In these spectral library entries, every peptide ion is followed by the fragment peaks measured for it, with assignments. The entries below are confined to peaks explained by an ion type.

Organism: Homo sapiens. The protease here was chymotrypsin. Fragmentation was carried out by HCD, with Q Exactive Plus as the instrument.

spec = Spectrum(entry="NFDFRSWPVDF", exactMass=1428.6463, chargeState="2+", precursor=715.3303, peakList=[
    (120.081, 999, "imm. F"),
    (159.091, 161, "imm. W"),
    (166.086, 632, "y1"),
    (234.123, 908, "a2"),
    (262.118, 235, "b2"),
    (263.101, 242, "y2-H2O"),
    (281.113, 797, "y2"),
    (312.154, 614, "internal PVD"),
    (477.233, 491, "y4"),
    (767.345, 203, "b6"),
    (888.431, 262, "y7-H2O"),
    (925.428, 470, "a7"),
    (953.424, 899, "b7"),
    (1053.514, 194, "y8"),
    (1121.551, 489, "a9"),
    (1149.544, 382, "b9"),
    (1168.540, 480, "y9"),
    (1264.575, 175, "b10")
])
Reliability: 99%

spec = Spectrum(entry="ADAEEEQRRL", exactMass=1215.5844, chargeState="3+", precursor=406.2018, peakList=[
    (102.055, 52, "imm. E"),
    (132.102, 47, "y1"),
    (159.077, 148, "a2"),
    (187.071, 185, "b2"),
    (286.684, 113, "y4++"),
    (351.208, 69, "y5++"),
    (415.727, 197, "y6++"),
    (480.249, 180, "y7++"),
    (515.767, 999, "y8++"),
    (564.274, 132, "y9-H2O++"),
    (573.281, 781, "y9++"),
    (813.417, 49, "y6-NH3")
])
Reliability: 99%

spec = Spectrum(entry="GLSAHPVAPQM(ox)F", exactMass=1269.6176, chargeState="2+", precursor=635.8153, peakList=[
    (110.071, 359, "imm. H"),
    (120.081, 365, "imm. F"),
    (166.086, 167, "y1"),
    (171.112, 142, "b2"),
    (226.117, 396, "internal PQ"),
    (249.122, 368, "y2-CH4SO"),
    (313.120, 552, "y2"),
    (373.153, 155, "internal PQM(ox)"),
    (415.726, 188, "b9++"),
    (438.244, 293, "a5"),
    (466.237, 536, "b5"),
    (474.232, 134, "y4-CH4SO"),
    (479.755, 239, "b10++"),
    (538.232, 316, "y4"),
    (603.816, 323, "precursor-CH4SO++"),
    (662.356, 314, "b7"),
    (733.400, 999, "b8"),
    (741.392, 153, "y7-CH4SO"),
    (958.504, 462, "b10")
])
Reliability: 99%